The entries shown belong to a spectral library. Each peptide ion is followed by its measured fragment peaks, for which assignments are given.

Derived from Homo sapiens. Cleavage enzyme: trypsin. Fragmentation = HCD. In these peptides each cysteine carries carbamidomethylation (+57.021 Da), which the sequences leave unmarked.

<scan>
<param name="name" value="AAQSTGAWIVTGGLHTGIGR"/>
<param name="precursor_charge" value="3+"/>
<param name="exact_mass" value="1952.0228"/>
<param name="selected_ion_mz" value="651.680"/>
<productMz>136.08 143.08 147.11 159.08 159.09 171.08 175.12 183.08 185.17 187.09 188.10 198.09 199.07 200.10 201.12 213.16 216.10 219.11 226.12 228.10 232.14 244.17 246.11 249.16 258.12 260.20 261.09 261.12 261.16 271.14 272.18 281.13 289.15 299.14 300.17 313.15 315.14 317.15 320.68 325.19 339.13 340.16 357.14 358.17 398.18 402.25 416.19 426.18 427.19 428.18 428.23 434.25 467.20 475.76 483.20 484.77 485.21 503.23 503.29 506.77 507.27 525.79 529.29 533.32 534.30 573.34 580.29 590.85 592.32 598.32 613.27 614.26 616.31 640.35 683.89 705.37 726.36 747.91 753.43 798.43 810.46 818.44 842.46 866.44 867.48 875.47 888.47 928.36 929.37 950.52 968.53 970.38 970.56 1014.48 1041.46 1042.47 1049.58 1067.60 1180.68 1366.78</productMz>
<y>15 21 12 4 42 8 10 7 5 7 4 8 5 11 5 4 8 5 4 7 10 9 5 6 8 7 5 9 5 15 18 5 4 6 10 5 20 8 6 4 5 5 12 5 7 15 10 9 5 10 7 8 7 5 6 22 5 7 24 5 6 4 7 5 29 4 6 14 6 9 6 8 5 34 14 5 5 14 7 7 18 5 6 5 65 13 5 5 7 6 100 4 7 5 5 6 6 95 36 9</y>
<ion>"" "b2" "" "internal TG" "immonium W" "" "y1" "" "internal IV-CO" "" "internal QS-CO" "internal QS-H2O" "" "internal AQ" "internal VT" "internal IV" "internal QS" "" "" "internal STG-H2O" "y2" "" "internal STG" "" "internal AW" "" "" "" "" "b3" "internal WI-CO" "" "" "internal QST-H2O" "internal WI" "" "internal GAW" "internal QST" "y6^2" "" "" "b4-H2O" "" "b4" "" "y4" "internal TGAW" "" "" "" "internal GAWI" "y9^2" "" "y10-H2O^2" "" "y10^2" "" "" "y5" "" "" "y11-NH3^2" "" "" "y11^2" "" "" "y12^2" "" "" "" "" "" "y6" "y13^2" "" "" "y15^2" "y7" "y16^2" "y8" "" "" "" "y9" "" "" "" "" "y10-H2O" "y10" "" "" "" "" "" "y11-H2O" "y11" "y12" ""</ion>
</scan>
Reliability: 90%

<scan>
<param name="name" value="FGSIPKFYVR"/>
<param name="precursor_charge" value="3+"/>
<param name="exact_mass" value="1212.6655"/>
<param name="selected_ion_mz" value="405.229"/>
<productMz>120.08 129.10 132.08 136.08 147.11 155.12 158.09 173.13 175.12 177.10 205.10 212.14 226.16 235.14 240.13 257.16 274.12 274.19 283.14 292.13 311.14 348.20 355.22 356.71 359.21 373.22 396.73 420.22 437.25 533.81 534.31 567.29 584.32 635.36 693.37 712.41 792.44 809.47</productMz>
<y>100 27 2 3 1 1 2 9 12 6 5 3 18 2 4 3 4 4 3 3 3 1 1 3 2 3 1 2 14 3 3 3 52 1 1 17 3 52</y>
<ion>"immonium F" "" "" "immonium Y" "" "" "y1-NH3" "" "y1" "a2" "b2" "" "internal PK" "" "" "y2-NH3" "b3-H2O" "y2" "internal FY-CO" "b3" "internal FY" "y5-NH3^2" "" "y5^2" "" "internal PKF" "y6-NH3^2" "y3-NH3" "y3" "y9^2" "y9^2 13C" "y4-NH3" "y4" "internal PKFYV" "" "y5" "y6-NH3" "y6"</ion>
</scan>
Reliability: 99%